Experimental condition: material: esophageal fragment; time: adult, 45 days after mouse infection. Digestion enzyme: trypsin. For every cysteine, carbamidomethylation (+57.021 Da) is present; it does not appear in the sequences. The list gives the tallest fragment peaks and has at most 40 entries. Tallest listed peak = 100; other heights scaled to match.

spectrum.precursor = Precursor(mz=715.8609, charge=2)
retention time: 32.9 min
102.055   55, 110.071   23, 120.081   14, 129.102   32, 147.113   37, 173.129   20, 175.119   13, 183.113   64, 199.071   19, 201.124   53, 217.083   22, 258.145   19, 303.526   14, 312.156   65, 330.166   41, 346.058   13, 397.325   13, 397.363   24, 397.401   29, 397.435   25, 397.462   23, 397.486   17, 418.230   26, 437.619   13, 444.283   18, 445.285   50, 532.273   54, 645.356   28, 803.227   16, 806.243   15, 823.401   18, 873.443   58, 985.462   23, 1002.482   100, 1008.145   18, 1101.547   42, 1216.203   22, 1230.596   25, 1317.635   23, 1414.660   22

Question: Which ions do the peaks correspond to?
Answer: [(102.06, "imm E"), (129.10, "y1-H2O"), (147.11, "y1"), (173.13, "a2"), (183.11, "b2-H2O"), (199.07, "internal-SE-H2O"), (201.12, "b2"), (217.08, "internal-SE"), (258.15, "y2-H2O"), (312.16, "b3-H2O"), (330.17, "b3"), (418.23, "y4"), (532.27, "y5"), (645.36, "y6"), (873.44, "y8"), (985.46, "y9-NH3"), (1002.48, "y9"), (1101.55, "y10"), (1230.60, "y11"), (1317.64, "y12")]

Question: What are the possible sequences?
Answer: LSEVENNLNAAEK
Assignment confidence: very strong
Other candidates: none found

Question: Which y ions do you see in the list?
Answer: y1, y4, y5, y6, y8, y9, y10, y11 and y12.

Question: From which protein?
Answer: Centromere protein F (A0A3Q0KEB6), residues 649 to 661; the same sequence is also encoded elsewhere (other genes: 2).

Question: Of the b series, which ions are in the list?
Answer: b2 and b3.